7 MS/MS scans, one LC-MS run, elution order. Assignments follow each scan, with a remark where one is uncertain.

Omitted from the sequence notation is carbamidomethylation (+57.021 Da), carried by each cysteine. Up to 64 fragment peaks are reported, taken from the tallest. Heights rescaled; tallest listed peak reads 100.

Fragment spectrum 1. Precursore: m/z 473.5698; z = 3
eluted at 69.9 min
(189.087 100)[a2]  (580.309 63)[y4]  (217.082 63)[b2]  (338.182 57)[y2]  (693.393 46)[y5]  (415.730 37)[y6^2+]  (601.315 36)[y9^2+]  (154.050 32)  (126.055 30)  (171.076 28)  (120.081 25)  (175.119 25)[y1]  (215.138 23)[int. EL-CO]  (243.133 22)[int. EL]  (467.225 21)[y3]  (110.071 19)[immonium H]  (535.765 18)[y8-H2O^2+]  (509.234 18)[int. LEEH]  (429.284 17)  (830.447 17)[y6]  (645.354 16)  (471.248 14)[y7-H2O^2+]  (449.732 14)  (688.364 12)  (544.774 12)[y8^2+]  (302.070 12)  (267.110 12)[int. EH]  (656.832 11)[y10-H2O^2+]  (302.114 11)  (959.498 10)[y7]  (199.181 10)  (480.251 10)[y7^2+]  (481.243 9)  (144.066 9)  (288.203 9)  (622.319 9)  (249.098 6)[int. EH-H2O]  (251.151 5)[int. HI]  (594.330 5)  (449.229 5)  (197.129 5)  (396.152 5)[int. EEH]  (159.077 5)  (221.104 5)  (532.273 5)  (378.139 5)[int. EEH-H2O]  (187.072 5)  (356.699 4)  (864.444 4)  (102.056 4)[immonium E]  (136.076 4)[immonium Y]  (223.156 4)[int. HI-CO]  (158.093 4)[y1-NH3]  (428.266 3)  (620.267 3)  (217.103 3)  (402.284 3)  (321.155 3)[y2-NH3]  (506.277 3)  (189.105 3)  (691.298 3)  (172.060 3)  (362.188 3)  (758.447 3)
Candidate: SELEEHILEYR at M+1
Match confidence: high
Mods: none
Protein's organism: Liquorilactobacillus hordei
Neutral mass: 1417.688 Da (M+1 peak)
Stretches of unproven order: S1-E2

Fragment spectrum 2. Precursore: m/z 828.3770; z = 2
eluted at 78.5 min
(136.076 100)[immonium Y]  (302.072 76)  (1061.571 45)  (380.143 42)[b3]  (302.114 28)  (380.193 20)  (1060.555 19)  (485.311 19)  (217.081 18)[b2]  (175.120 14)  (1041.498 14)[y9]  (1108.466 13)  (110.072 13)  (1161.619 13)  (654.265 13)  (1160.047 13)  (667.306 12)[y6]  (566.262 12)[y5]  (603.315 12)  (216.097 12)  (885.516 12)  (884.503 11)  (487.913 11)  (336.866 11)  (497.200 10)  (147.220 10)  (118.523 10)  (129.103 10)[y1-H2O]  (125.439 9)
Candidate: TDYYANFLTTNM(ox)GK at M+1
Match confidence: fairly high
Mods: oxidation on M12
Protein's organism: Liquorilactobacillus hordei
Neutral mass: 1654.739 Da (M+1 peak)
Stretches of unproven order: T1-D2, Y4-A5, N6-L8, T10-K14

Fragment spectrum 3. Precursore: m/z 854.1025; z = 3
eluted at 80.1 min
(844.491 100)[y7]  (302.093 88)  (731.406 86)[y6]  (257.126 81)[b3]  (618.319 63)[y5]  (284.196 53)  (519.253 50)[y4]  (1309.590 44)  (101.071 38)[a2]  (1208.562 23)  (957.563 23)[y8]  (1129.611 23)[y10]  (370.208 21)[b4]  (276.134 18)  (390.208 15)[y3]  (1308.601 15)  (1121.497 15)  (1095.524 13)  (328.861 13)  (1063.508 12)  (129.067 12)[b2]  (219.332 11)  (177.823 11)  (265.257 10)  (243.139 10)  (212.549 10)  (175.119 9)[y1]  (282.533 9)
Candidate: GAQLEEAINKM(ox)NNGDILLVENTR at M+2
Match confidence: medium
Close rivals: GAQLEEAINKM(ox)NN(deam)GDILLVENTR at M+1 (very low); GAQLEEAIN(deam)KM(ox)NNGDILLVENTR at M+1 (very low)
The extra dalton could be deamidation or an isotope peak.
Protein's organism: Liquorilactobacillus hordei
Neutral mass: 2559.286 Da (M+2 peak)

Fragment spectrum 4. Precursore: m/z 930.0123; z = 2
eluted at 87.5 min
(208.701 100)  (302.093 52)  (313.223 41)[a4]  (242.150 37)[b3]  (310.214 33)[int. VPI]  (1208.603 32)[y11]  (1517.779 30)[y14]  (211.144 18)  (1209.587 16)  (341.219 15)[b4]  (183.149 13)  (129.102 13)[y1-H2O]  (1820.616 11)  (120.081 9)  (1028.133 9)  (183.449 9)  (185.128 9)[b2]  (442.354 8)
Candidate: LAGVPIVPAVYQGPTTM(ox)K at M+1
Match confidence: low
Neutral mass: 1858.010 Da (M+1 peak)

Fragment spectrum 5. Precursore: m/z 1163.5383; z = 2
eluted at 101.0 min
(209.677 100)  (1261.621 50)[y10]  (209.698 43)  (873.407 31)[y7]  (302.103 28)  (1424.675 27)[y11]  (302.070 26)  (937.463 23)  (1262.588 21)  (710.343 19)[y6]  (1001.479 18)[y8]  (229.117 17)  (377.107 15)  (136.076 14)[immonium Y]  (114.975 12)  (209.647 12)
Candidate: VTDQNDDLYFLQYEGTTFR at M+1
Match confidence: fairly high
Mods: none
Protein's organism: Liquorilactobacillus hordei
Neutral mass: 2325.062 Da (M+1 peak)
Stretches of unproven order: V1-L8, F10-L11, E14-R19

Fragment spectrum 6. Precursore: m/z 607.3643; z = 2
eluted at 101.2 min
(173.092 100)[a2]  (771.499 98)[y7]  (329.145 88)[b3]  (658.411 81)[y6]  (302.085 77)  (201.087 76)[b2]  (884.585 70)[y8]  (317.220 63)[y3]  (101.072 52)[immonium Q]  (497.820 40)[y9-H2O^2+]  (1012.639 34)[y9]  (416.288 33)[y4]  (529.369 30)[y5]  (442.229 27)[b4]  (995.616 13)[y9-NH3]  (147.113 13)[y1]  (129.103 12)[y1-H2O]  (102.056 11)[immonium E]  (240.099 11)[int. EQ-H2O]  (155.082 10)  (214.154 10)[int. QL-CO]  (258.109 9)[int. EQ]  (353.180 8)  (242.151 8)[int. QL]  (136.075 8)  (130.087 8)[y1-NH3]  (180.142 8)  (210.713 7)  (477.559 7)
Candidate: AEQLLEIVGLK at M+1
Match confidence: high
Mods: none
Protein's organism: Liquorilactobacillus nagelii
Neutral mass: 1212.714 Da (M+1 peak)
Stretches of unproven order: A1-E2, G9-L10

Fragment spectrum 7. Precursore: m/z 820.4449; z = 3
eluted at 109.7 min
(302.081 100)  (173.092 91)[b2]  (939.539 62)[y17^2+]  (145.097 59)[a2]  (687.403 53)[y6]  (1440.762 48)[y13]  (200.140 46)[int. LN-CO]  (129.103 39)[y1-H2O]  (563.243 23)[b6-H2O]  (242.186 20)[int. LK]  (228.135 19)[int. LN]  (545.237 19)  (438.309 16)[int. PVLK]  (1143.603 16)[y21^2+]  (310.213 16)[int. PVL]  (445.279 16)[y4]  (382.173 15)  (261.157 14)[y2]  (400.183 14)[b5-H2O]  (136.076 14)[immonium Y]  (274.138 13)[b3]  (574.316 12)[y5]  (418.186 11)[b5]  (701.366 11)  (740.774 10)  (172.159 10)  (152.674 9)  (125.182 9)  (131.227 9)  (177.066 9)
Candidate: TATGSYPVLKPDSVNQILEALNK at M+1
Match confidence: fairly high
Mods: none
Protein's organism: Liquorilactobacillus hordei
Neutral mass: 2458.313 Da (M+1 peak)
Stretches of unproven order: T1-A2, G4-S5, P7-K10, P11-I17, A20-L21, N22-K23

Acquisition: Proteolytic enzyme: trypsin. Spectra were recorded on Q Exactive HF using HCD fragmentation.